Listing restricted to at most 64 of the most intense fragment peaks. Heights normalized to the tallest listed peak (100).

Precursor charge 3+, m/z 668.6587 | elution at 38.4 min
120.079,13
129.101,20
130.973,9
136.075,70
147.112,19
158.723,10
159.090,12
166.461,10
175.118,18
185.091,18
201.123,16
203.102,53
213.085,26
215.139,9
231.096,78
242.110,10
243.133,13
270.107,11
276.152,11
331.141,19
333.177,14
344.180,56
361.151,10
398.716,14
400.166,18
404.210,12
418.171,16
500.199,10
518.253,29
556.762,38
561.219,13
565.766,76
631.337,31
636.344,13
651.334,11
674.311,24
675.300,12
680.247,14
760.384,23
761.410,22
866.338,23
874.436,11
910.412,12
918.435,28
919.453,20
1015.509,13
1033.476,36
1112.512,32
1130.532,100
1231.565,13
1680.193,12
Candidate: TEIIGC[Carbamidomethyl]VTPDGTEINAGEK (very high)
Elemental formula: C83H138N22O33S; Share of listed intensity explained: 69%; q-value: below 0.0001
Peak annotations: y1-H2O at 129.101; y1 at 147.112; internal-VT at 201.123; a2 at 203.102; b2-H2O at 213.085; internal-EI-CO at 215.139; b2 at 231.096; internal-EI at 243.133; internal-PDG at 270.107; y2 at 276.152; internal-IGC[Carbamidomethyl] at 331.141; y3 at 333.177; b3 at 344.180; internal-C[Carbamidomethyl]VT at 361.151; y4 at 404.210; internal-GC[Carbamidomethyl]VT at 418.171; internal-PDGTE at 500.199; y5 at 518.253; y11-H2O(2+) at 556.762; y11(2+) at 565.766; y6 at 631.337; b6 at 674.311; y7 at 760.384; b8 at 874.436; y9 at 918.435; y10 at 1033.476; y11-H2O at 1112.512; y11 at 1130.532; y12 at 1231.565

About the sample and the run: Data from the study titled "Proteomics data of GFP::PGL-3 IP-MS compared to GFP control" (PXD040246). Species of origin: Caenorhabditis elegans. Recorded for this sample: material: embryos; treatment: heat stress (26 °C); extract: GFP-Trap immunoprecipitation. Cleaved with trypsin. These are HCD spectra acquired on Orbitrap Exploris 480.